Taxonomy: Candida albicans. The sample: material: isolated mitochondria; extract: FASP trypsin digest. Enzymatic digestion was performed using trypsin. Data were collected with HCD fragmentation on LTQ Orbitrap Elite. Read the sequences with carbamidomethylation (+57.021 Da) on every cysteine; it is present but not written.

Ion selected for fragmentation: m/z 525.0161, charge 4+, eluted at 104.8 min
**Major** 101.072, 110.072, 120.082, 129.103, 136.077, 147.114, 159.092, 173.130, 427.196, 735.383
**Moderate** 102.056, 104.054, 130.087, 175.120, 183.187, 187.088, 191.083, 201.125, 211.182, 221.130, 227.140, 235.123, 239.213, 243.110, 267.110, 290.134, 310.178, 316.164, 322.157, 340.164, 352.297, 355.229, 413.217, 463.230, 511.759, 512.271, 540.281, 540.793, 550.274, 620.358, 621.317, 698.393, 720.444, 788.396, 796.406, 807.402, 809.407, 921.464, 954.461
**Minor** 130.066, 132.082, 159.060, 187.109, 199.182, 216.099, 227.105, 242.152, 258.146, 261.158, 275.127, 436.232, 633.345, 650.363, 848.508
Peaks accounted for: 147.114 is y1 | 413.217 is y3 | 550.274 is y4 | 621.317 is y5 | 807.402 is y6 | 954.461 is y7 | 427.196 is b4 | 540.281 is b5 | 129.103 is y1-H2O | 130.087 is y1-NH3 | 258.146 is y2-H2O | 130.066 is y2-NH3(2+) | 340.164 is int PNQ | 101.072 is Q immonium | 102.056 is E immonium | 110.072 is H immonium | 120.082 is F immonium | 159.092 is W immonium
Possible identities:
* SPNQLLQNTFFWAHHEK (99%)
Intensity explained: 39%
Bond coverage: 8 of 16
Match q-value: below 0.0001
Taxon: Candida albicans
Measured neutral mass: 2096.035 Da
Residues the ladder does not order: S1-Q4, L6-F10, H15-E16